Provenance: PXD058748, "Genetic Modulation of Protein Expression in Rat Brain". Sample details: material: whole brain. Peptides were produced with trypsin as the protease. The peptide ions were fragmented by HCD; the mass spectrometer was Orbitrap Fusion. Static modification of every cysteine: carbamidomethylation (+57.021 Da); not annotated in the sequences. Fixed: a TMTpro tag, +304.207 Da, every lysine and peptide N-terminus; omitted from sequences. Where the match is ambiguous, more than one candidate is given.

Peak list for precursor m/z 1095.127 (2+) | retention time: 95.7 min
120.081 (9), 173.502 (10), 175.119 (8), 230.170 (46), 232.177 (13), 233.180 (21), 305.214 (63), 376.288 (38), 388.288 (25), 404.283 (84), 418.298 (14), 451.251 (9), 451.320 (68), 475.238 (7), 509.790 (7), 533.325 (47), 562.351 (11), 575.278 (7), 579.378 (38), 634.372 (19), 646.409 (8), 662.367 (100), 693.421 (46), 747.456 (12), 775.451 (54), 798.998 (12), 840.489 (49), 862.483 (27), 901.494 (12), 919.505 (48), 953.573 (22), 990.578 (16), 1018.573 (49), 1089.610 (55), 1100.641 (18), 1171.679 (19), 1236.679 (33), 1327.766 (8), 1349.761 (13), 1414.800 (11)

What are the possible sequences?
VEEISGVAFIFNQK
Probability correct: 99%

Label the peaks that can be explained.
120.081 → F immonium
305.214 → cleaved tag
376.288 → a1
404.283 → b1
451.320 → y1
533.325 → b2
562.351 → y2-NH3
579.378 → y2
634.372 → a3
662.367 → b3
693.421 → y3
747.456 → a4
775.451 → b4
840.489 → y4
862.483 → b5
901.494 → b6-H2O
919.505 → b6
953.573 → y5
990.578 → a7
1018.573 → b7
1089.610 → b8
1100.641 → y6
1171.679 → y7
1236.679 → b9
1327.766 → y9
1349.761 → b10
1414.800 → y10

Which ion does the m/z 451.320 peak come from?
What appears at m/z 451.320 is y1, namely the last residue (K), charge 1+.

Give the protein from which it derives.
[F-actin]-monooxygenase MICAL2 (Mical2, D4A1F2), residues 260 to 273; it is shared, with other genes numbering 1.

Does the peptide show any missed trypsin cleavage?
Count: 0.

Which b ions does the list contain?
b1, b2, b3, b4, b5, b6, b7, b8, b9 and b10.